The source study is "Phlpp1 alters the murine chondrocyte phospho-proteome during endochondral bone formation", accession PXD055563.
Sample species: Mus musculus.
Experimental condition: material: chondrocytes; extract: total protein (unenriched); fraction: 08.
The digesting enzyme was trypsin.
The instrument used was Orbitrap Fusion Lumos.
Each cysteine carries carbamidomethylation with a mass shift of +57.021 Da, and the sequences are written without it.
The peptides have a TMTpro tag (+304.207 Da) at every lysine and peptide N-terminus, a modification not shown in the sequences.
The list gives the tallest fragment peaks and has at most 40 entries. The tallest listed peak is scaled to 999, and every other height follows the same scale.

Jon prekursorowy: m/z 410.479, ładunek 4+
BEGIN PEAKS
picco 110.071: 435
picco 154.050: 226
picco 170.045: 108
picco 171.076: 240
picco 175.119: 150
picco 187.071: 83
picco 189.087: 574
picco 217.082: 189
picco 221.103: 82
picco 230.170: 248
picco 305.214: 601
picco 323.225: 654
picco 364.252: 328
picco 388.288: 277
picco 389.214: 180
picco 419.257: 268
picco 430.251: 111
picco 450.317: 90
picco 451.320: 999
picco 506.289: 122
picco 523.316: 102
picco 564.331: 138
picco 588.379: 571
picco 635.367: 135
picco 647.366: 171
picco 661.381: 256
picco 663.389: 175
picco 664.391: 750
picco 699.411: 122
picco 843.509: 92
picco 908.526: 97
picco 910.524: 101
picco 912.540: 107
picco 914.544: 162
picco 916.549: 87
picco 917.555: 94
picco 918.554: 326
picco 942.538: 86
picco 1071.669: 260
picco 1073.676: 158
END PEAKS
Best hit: SESTAAAEHK (confidence 0.90)
Matched intensity: 33%
Species: Mus musculus
Neutral mass: 1637.887 Da
Residues the ladder does not order: S1-A5, A6-E8
Assigned peaks: 451.320 (y1), 588.379 (y2), 430.251 (y5(2+)), 699.411 (y3-H2O), 912.540 (y6-H2O), 364.252 (a1), 110.071 (imm H), 305.214 (tag ion)